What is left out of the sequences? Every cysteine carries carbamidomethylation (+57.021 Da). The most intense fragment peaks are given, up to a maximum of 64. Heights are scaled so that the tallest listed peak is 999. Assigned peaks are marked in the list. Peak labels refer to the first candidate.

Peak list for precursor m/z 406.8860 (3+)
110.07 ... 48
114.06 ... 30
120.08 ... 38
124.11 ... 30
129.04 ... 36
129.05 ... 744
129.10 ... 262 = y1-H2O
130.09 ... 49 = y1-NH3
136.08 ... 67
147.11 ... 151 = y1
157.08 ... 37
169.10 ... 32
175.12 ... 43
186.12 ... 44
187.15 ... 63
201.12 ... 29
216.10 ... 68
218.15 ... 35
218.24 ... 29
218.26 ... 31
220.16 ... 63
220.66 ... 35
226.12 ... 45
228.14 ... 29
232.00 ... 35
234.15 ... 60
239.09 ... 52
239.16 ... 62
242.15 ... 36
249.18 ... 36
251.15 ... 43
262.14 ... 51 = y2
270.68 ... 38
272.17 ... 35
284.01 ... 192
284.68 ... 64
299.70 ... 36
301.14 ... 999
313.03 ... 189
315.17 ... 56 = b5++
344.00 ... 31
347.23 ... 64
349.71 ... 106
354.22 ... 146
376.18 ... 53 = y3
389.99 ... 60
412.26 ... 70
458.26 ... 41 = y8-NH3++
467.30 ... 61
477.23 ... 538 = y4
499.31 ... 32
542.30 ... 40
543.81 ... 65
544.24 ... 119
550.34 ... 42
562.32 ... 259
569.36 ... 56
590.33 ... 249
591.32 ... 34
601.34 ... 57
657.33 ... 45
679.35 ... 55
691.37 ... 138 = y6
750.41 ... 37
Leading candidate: (carb)-ENKITITNDK
Confidence: probable
PTMs: carbamylation on the N-terminus
Calculated monoisotopic mass: 1217.6252 Da
Bond coverage: 6 of 9
Measured neutral mass: 1217.636 Da
Order taken from the database: E1-I4
Apparently also in the isolation window: GKGEGDLSQLSK, 3+, precursor 406.88. Ions: b2 186.12, y2 234.15, y3 347.23, b6 544.24, y5 562.32, b7 657.33

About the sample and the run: The sample comes from Homo sapiens. Protein digestion was performed with trypsin. Fragmentation mode: HCD.